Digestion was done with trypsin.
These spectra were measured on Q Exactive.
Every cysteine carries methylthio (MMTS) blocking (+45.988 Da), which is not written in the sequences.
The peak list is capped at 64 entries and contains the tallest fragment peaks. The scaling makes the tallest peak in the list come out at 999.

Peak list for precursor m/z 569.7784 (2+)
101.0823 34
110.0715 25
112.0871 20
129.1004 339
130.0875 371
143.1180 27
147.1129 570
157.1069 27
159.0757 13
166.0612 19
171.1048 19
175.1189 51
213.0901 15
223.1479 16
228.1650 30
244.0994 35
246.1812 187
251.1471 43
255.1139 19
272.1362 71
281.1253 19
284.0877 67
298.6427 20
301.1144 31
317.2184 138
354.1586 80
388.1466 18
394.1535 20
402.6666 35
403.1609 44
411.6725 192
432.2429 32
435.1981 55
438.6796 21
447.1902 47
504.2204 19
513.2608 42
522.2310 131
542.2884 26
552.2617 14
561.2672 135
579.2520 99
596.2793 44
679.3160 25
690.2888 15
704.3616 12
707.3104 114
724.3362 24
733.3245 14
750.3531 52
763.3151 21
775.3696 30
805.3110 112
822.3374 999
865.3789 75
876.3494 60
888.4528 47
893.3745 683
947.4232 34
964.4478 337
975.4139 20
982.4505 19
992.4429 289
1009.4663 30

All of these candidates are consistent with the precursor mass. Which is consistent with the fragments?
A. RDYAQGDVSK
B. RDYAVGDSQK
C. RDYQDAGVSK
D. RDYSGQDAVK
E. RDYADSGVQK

Option D. Looking at matched b and y ions, we get 6 for A, 6 for B, 6 for C, 17 for D and 6 for E.

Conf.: 0.99
Peak identities: y1 at 147.1129, y2 at 246.1812, y3 at 317.2184, y4 at 432.2429, y7 at 704.3616, y9 at 982.4505, b2 at 272.1362, b3 at 435.1981, b4 at 522.2310, b5 at 579.2520, b6 at 707.3104, b6^2+ at 354.1586, b7 at 822.3374, b7^2+ at 411.6725, b8 at 893.3745, b8^2+ at 447.1902, b9 at 992.4429, y1-NH3 at 130.0875, y5-H2O at 542.2884, b4-H2O at 504.2204, b5-H2O^2+ at 281.1253, b6-NH3 at 690.2888, b7-NH3 at 805.3110, b7-H2O^2+ at 402.6666, b7-NH3^2+ at 403.1609, b8-NH3 at 876.3494, b8-NH3^2+ at 438.6796, b9-NH3 at 975.4139, a6 at 679.3160, a8 at 865.3789, a9 at 964.4478, precursor-NH3^2+ at 561.2672, int. GQD at 301.1144, int. SGQD at 388.1466, R-NH3 immonium at 112.0871